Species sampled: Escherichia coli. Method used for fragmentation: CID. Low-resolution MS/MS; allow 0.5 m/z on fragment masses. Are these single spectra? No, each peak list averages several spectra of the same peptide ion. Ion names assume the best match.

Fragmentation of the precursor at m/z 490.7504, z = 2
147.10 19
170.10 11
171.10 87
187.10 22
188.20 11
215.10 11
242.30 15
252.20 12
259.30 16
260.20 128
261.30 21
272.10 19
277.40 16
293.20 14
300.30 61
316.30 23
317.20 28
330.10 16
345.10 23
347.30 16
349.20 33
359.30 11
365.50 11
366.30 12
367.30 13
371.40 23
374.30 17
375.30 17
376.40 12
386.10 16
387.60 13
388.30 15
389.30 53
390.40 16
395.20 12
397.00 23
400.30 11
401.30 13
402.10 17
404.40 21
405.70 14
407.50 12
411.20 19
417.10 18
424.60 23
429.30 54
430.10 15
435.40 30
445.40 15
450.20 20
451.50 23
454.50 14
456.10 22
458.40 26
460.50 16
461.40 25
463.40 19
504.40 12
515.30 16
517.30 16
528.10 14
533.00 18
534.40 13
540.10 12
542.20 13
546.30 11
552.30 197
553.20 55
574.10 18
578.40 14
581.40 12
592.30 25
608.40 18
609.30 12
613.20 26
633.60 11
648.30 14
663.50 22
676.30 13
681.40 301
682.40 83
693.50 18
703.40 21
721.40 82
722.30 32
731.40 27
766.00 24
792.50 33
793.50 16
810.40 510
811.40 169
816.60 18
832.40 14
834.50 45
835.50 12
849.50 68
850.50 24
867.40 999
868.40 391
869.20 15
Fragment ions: y2 +LK at 260.20 | y3 +E at 389.30 | y4 +Y at 552.30 | y5 +E at 681.40 | y6 +E at 810.40 | y7 +G at 867.40 | b2 +IG at 171.10 | b3 +E at 300.30 | b4 +E at 429.30 | b5 +Y at 592.30 | b6 +E at 721.40 | b7 +L at 834.50 | y6-H2O at 792.50 | y7-H2O at 849.50 | b6-H2O at 703.40 | y3 isotope at 390.40 | b4 isotope at 430.10 | y4 isotope at 553.20 | y5 isotope at 682.40 | b6 isotope at 722.30 | y6-H2O isotope at 793.50 | y6 isotope at 811.40 | b7 isotope at 835.50 | y7 isotope at 868.40
Best match: IGEEYELK
Estimated confidence: 0.99
Modifications: none; Monoisotopic mass: 979.4862 Da; Matched intensity: 73%; Protein match: Soluble lytic murein transglycosylase (slt, P0AGC3); Taxon: Escherichia coli; Order taken from the database: none